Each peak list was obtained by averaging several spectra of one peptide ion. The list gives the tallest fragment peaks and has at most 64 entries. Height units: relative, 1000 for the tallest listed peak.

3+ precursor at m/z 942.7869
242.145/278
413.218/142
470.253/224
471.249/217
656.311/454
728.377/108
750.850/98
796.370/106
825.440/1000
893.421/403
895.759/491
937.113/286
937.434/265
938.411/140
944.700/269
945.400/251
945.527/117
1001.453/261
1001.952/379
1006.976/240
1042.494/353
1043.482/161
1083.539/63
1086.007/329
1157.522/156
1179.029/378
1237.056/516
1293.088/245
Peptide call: AAVLDGESAEVDGLC[Carbamidomethyl]KEEGAPPVIEDR 0.90
Explained intensity: 68%; Cleavages seen: 9 of 26; Order not fixed by the main ion series: A1-V3, L4-D5, G6-E7, S8-A9, E10-V11, G13-E18, G19-A20, P22-R27
Ion assignments:
y7	825.440
b7	656.311
b20 2+ 13C	1001.952
y22 2+	1179.029
b11	1042.494
y20 2+	1086.007
p-NH3 3+	937.113
b3	242.145
b18 2+	937.434
b20 2+	1001.453
y24 2+	1293.088
y18 2+	1006.976
b5	470.253
b11 13C	1043.482
b12	1157.522
y7 2+	413.218
y6	728.377
b9-H2O	796.370

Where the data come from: Sample origin: Zea mays. Precursors were fragmented using CID.